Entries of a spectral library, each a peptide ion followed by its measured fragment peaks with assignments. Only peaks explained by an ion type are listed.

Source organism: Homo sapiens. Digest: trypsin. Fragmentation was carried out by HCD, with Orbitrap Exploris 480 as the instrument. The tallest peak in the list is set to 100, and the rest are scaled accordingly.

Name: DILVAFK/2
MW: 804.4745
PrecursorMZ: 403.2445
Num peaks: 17
120.081 5 immonium F
129.102 7 y1-H2O
130.086 3 y1-NH3
147.113 11 y1
171.113 1 int. VA
185.165 5 int. LV-CO
201.123 100 a2
213.160 7 int. LV
229.118 10 b2
276.169 2 y2-H2O
284.197 10 int. LVA
294.181 15 y2
342.201 2 b3
365.218 17 y3
431.267 1 int. LVAF
464.287 11 y4
577.370 24 y5
Match confidence: high, 98%